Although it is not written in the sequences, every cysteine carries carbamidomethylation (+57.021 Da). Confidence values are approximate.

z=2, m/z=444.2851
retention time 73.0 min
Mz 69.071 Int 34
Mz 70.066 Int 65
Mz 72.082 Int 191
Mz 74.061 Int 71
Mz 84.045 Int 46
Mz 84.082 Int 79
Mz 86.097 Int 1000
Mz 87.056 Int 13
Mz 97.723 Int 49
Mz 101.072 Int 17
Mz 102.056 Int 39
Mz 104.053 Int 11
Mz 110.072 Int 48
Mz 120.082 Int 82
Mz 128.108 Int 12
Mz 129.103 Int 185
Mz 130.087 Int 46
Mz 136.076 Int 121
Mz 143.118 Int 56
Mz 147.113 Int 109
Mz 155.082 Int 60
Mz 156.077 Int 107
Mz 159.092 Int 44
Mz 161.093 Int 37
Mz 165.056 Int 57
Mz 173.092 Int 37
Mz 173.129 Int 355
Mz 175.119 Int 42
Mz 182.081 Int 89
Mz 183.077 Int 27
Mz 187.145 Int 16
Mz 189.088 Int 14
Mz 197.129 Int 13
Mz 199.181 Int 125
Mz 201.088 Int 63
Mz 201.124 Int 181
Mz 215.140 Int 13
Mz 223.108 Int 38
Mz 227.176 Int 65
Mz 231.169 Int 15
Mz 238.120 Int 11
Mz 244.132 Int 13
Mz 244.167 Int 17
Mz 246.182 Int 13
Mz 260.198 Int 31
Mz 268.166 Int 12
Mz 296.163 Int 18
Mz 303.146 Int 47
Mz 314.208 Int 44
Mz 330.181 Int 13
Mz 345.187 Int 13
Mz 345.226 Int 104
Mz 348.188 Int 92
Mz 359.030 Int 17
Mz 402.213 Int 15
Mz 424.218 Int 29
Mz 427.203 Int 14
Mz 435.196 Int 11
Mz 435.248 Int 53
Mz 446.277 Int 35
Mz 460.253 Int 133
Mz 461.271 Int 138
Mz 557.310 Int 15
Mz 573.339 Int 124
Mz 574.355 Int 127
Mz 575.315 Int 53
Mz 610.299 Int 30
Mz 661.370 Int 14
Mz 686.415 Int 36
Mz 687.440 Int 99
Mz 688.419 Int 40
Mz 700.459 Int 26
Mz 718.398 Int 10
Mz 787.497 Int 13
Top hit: SLIIIGSGK
How sure: 98%
Theoretical neutral mass: 886.5488 Da
Precursor error: +7.7 ppm
Intensity explained: 52%
Backbone bonds with an ion: 5 of 8
Neutral mass: 886.556 Da
Interpreted peaks: 147.113 [y1]; 348.188 [y4]; 461.271 [y5]; 574.355 [y6]; 687.440 [y7]; 201.124 [b2]; 314.208 [b3]; 129.103 [y1-H2O]; 130.087 [y1-NH3]; 330.181 [y4-H2O]; 173.129 [a2]; 199.181 [internal LI-CO]; 227.176 [internal LI]; 84.082 [imm(K-NH3)]; 86.097 [imm(L/I)]

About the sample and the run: The sample is from Nematostella vectensis. Digestion of the proteins employed trypsin. Instrument used: Q Exactive. Fragmentation used: HCD.